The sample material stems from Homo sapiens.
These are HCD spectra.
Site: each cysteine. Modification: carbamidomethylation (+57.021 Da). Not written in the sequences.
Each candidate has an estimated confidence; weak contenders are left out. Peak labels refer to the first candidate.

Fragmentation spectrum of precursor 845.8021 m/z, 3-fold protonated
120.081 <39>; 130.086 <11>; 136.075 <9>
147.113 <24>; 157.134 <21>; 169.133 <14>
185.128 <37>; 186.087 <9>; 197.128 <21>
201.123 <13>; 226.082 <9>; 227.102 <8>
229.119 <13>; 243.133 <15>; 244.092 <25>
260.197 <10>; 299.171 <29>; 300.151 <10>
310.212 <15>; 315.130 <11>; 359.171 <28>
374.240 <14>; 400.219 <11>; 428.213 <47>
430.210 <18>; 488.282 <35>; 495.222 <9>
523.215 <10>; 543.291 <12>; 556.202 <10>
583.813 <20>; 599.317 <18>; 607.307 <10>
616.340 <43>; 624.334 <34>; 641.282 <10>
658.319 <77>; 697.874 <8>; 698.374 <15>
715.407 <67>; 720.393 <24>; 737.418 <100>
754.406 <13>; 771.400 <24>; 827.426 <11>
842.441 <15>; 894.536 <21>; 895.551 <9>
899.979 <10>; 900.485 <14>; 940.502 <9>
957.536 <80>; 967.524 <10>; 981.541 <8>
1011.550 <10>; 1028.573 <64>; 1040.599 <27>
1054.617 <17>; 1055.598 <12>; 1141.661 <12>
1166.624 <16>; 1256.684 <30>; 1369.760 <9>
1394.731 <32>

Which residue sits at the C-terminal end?
The residue is lysine (K).

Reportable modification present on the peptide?
The answer is no.

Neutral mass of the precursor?
2534.384 Da; that is (m/z − 1.00728) times 3.

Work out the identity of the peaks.
120.08 (F immonium), 130.09 (y1-NH3+), 147.11 (y1+), 157.13 (a2+), 169.13 (PV-CO internal), 185.13 (b2+), 186.09 (AN internal), 197.13 (PV internal), 201.12 (LD-CO internal), 226.08 (NE-H2O internal), 227.10 (EP internal), 229.12 (LD internal), 243.13 (LE internal), 244.09 (NE internal), 260.20 (y2+), 299.17 (b3+), 310.21 (PVL internal), 315.13 (ANE internal), 359.17 (PFN internal), 374.24 (y3+), 400.22 (a4+), 428.21 (b4+), 430.21 (PFNA internal), 488.28 (y4+), 543.29 (PFNAL internal), 599.32 (y5-NH3+), 607.31 (b6-NH3+), 616.34 (y5+), 624.33 (b6+), 658.32 (PFNALD internal), 715.41 (y6+), 720.39 (b7-NH3+), 737.42 (b7+), 827.43 (y7-NH3+), 940.50 (y8-NH3+), 957.54 (y8+), 981.54 (b9+), 1011.55 (y9-NH3+), 1028.57 (y9+), 1141.66 (y10+), 1166.62 (b11+), 1256.68 (y11+), 1369.76 (y12+), 1394.73 (b13+)

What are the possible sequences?
IANEPVLPFNALDIALEVQNNLK [near certain, 99%]

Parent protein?
Inactive N-acetylated-alpha-linked acidic dipeptidase-like protein 2 (NAALADL2, Q58DX5), residues 641 to 663.

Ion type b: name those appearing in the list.
b2, b3, b4, b6, b7, b9, b11 and b13.

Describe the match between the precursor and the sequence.
The theoretical value, m/z 845.7988, yields a relative error of +4.0 ppm.

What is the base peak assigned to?
At m/z 737.418 the ion is b7+, which denotes the first 7 residues (IANEPVL), charge 1+.